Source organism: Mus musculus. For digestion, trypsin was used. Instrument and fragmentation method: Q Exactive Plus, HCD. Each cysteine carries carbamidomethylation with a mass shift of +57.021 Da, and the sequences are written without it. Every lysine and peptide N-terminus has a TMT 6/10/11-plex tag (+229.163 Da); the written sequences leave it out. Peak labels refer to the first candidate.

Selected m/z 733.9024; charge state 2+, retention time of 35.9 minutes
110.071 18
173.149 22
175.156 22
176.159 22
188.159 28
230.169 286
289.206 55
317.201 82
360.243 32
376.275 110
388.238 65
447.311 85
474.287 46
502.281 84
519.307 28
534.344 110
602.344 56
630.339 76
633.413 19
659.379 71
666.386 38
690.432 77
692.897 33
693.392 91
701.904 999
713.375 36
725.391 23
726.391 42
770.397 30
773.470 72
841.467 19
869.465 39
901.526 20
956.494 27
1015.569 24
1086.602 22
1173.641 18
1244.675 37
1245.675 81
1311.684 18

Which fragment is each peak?
230.169 -> intact tag, 289.206 -> a1, 317.201 -> b1, 360.243 -> a2, 376.275 -> y1, 388.238 -> b2, 447.311 -> y2, 474.287 -> a3, 502.281 -> b3, 534.344 -> y3, 602.344 -> a4, 630.339 -> b4, 633.413 -> y4, 690.432 -> y5, 701.904 -> parent-CH4SO++, 713.375 -> b5-CH4SO, 725.391 -> parent-NH3++, 770.397 -> b6-CH4SO, 773.470 -> y6-CH4SO, 869.465 -> b7-CH4SO, 901.526 -> y7-CH4SO, 956.494 -> b8-CH4SO, 1015.569 -> y8-CH4SO, 1086.602 -> y9-CH4SO

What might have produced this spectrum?
SANQM(ox)GVSAK, 99%

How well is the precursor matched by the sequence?
Compared with the calculated m/z (733.9055), the error amounts to -4.2 ppm.

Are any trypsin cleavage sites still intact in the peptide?
No site was missed.

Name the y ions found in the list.
y1, y2, y3, y4 and y5.